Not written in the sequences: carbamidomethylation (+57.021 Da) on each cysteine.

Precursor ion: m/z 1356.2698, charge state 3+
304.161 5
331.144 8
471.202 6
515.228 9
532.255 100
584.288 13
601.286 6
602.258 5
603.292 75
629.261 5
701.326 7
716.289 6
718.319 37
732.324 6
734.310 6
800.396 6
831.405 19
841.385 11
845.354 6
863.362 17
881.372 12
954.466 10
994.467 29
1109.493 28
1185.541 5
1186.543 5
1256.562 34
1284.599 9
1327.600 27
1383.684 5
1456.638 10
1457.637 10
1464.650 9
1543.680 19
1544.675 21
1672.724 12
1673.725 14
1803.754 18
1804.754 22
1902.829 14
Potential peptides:
1) AMTVDESFPVCNIGAEICAVVMESEAFDYLDAPMER, 90%
PTMs: only the fixed ones
Formula: C174H268N42O60S5
Calculated monoisotopic mass: 4065.7814 Da
Matched intensity: 88%
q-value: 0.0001
Stretches of unproven order: A1-S7, P9-I13, G14-V20, P33-M34, E35-R36
Ion assignments: y2+ (304.161) | internal-CAV (331.144) | internal-PVCN (471.202) | y4-NH3+ (515.228) | y4+ (532.255) | internal-PVCNI (584.288) | y5+ (603.292) | b6-H2O+ (629.261) | b7-H2O+ (716.289) | y6+ (718.319) | b7+ (734.310) | y7+ (831.405) | b8-H2O+ (863.362) | b8+ (881.372) | y8+ (994.467) | y9+ (1109.493) | y10+ (1256.562) | y11+ (1327.600) | y12+ (1456.638) | y12+ M+1 (1457.637) | b13+ (1464.650) | y13+ (1543.680) | y13+ M+1 (1544.675) | y14+ (1672.724) | y14+ M+1 (1673.725) | y15+ (1803.754) | y15+ M+1 (1804.754) | y16+ (1902.829)

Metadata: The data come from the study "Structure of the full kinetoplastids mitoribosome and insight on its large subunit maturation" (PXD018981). Organisms in this study: Leishmania tarentolae and Trypanosoma cruzi cruzi. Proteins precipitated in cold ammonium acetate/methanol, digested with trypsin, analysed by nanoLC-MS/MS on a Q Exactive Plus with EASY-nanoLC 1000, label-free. Proteins were cut into peptides with trypsin.